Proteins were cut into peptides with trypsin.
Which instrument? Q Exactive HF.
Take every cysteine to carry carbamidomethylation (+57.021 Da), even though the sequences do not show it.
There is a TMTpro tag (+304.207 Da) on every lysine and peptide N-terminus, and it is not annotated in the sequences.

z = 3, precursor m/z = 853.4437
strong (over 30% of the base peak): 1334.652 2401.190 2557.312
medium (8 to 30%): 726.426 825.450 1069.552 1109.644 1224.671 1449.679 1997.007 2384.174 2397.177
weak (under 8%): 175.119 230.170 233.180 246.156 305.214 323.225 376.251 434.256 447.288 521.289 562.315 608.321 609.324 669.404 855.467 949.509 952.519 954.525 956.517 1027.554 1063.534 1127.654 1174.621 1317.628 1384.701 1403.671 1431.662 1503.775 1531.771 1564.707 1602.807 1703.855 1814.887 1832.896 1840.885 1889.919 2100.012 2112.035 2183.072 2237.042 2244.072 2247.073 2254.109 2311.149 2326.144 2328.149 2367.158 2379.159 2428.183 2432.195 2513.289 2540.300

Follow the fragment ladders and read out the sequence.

Precursor at m/z 853.4437 and 3+, hence neutral mass 2557.309 Da.

Start at 19.018 (water plus a proton) and follow the y series from the C-terminus:
y1 175.119: +156.101 = R
y2 246.156: +71.037 = A
y? 669.404: +423.248 = a gap that this step does not resolve
y? 726.426: +57.022 = G
y? 855.467: +129.041 = E
y? 956.517: +101.050 = T
y? 1027.554: +71.037 = A
y? 1174.621: +147.067 = F
y? 1334.652: +160.031 = C(+57.02)
y? 1449.679: +115.027 = a mass that would fit D
y? 1564.707: +115.028 = D
y? 1997.007: +432.300 = K(+304.21)
y? 2112.035: +115.028 = D
y? 2183.072: +71.037 = A
Interval from the last y ion to the full peptide (MH+): 375.24 = A with the terminal +304.21

b ladder from the N-terminus, baseline proton = 1.007:
b1 376.251: +375.244 = A with the terminal +304.21
b2 447.288: +71.037 = A
b3 562.315: +115.027 = D
b5 1109.644: +547.329 = a gap that fits D + K(+304.21) (order open)
b6 1224.671: +115.027 = a mass that would fit D
b7 1384.701: +160.030 = C(+57.02)
b8 1531.771: +147.070 = F
b9 1602.807: +71.036 = A
b10 1703.855: +101.048 = T
b11 1832.896: +129.041 = E
b12 1889.919: +57.023 = G

Together the steps give AADKD<gap 115.027>CFATEG<gap 423.248>AR, with each open stretch written as its mass.

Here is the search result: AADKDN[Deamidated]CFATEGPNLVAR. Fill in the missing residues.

- N[Deamidated]: calculated 115.027, observed 115.027
- PNLV: calculated 423.248, observed 423.248
Its calculated mass is 2557.309 Da, and the precursor gives 2557.309.

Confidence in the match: 0.99
Peak annotations:
m/z 175.119: y1
m/z 246.156: y2
m/z 669.404: y6
m/z 726.426: y7
m/z 855.467: y8
m/z 956.517: y9
m/z 1027.554: y10
m/z 1174.621: y11
m/z 1334.652: y12
m/z 1449.679: y13
m/z 1564.707: y14
m/z 1997.007: y15
m/z 2112.035: y16
m/z 2183.072: y17
m/z 376.251: b1
m/z 447.288: b2
m/z 562.315: b3
m/z 1109.644: b5
m/z 1224.671: b6
m/z 1384.701: b7
m/z 1531.771: b8
m/z 1602.807: b9
m/z 1703.855: b10
m/z 1832.896: b11
m/z 1889.919: b12
m/z 1317.628: y12-NH3
m/z 1431.662: y13-H2O
m/z 1814.887: b11-H2O
m/z 2367.158: b17-NH3
m/z 1503.775: a8
m/z 305.214: cleaved tag